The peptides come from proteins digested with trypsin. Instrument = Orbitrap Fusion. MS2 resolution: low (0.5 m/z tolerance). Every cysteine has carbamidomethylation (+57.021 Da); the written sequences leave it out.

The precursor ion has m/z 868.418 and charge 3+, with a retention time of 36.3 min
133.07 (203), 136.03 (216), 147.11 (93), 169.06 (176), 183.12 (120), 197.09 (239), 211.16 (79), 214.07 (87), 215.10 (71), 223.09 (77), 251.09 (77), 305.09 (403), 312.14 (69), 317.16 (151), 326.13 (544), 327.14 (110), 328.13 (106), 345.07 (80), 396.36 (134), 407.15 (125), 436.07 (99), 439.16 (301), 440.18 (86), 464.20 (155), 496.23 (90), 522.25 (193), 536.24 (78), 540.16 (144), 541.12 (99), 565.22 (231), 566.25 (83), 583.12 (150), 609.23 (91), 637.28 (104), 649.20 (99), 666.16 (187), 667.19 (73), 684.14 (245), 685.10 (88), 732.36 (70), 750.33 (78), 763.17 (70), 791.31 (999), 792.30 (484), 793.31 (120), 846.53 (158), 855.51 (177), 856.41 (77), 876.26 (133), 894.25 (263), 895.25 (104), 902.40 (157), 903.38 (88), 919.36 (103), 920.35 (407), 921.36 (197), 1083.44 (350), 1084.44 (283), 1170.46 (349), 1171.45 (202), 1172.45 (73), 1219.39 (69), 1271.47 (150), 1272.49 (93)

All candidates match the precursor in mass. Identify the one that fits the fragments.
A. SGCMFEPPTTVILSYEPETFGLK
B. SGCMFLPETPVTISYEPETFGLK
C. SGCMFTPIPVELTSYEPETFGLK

Candidate C. Series b and y, matched ions: 13 for A, 15 for B and 17 for C.

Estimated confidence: 0.99
What each peak is: 147.11 y1; 317.16 y3; 464.20 y4; 565.22 y5; 791.31 y7; 396.36 y7++; 920.35 y8; 1083.44 y9; 1170.46 y10; 1271.47 y11; 855.51 y15++; 305.09 b3; 436.07 b4; 583.12 b5; 684.14 b6; 894.25 b8; 496.23 b9++; 1219.39 b11; 902.40 y8-H2O; 846.53 y15-H2O++; 666.16 b6-H2O; 763.17 b7-H2O; 876.26 b8-H2O; 136.03 imm Y; 566.25 y5 isotope; 667.19 b6-H2O isotope; 685.10 b6 isotope; 792.30 y7 isotope; 895.25 b8 isotope; 921.36 y8 isotope; 1171.45 y10 isotope; 1272.49 y11 isotope